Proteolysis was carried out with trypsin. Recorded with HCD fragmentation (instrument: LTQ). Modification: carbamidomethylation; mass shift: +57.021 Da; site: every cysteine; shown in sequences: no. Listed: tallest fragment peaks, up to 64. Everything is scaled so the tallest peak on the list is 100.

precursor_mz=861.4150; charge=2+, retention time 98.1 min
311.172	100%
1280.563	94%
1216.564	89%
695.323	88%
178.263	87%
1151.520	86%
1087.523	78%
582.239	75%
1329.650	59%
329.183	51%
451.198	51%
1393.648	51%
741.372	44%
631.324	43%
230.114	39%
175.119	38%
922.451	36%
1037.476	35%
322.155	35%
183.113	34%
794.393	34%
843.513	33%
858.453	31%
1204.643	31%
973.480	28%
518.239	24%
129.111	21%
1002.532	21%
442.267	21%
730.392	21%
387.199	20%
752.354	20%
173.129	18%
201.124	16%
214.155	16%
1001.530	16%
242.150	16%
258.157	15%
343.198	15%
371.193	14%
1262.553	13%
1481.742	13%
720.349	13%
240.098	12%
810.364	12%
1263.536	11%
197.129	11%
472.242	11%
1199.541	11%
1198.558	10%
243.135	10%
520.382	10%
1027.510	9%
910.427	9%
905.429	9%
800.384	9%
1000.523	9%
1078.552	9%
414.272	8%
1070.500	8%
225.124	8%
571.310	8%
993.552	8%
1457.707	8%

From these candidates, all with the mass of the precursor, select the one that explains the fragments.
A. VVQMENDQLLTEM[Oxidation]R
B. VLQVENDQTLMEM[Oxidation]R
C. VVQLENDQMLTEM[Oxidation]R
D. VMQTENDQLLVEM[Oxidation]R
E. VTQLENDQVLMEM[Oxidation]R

VTQLENDQVLMEM[Oxidation]R, candidate E.

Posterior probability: 98%
Identified fragments: b3-H2O 311.172 | y10 1280.563 | y10-CH4SO 1216.564 | y5 695.323 | y9 1151.520 | y9-CH4SO 1087.523 | y4 582.239 | y11-CH4SO 1329.650 | b3 329.183 | y3 451.198 | y11 1393.648 | y5-CH4SO 631.324 | TQ internal 230.114 | y1 175.119 | y7 922.451 | y8 1037.476 | y2 322.155 | b2-H2O 183.113 | y6 794.393 | y7-CH4SO 858.453 | y8-CH4SO 973.480 | y4-CH4SO 518.239 | b4 442.267 | y6-CH4SO 730.392 | y3-CH4SO 387.199 | y12-H2O^2+ 752.354 | a2 173.129 | b2 201.124 | QL-CO internal 214.155 | QL internal 242.150 | y2-CH4SO 258.157 | TQL internal 343.198 | QLE internal 371.193 | y10-H2O 1262.553 | y10-NH3 1263.536 | TQLE internal 472.242 | LE internal 243.135 | b9 1027.510 | b8-H2O 910.427 | y7-NH3 905.429 | b7 800.384 | a4 414.272 | LE-H2O internal 225.124 | b5 571.310 | y12-CH4SO 1457.707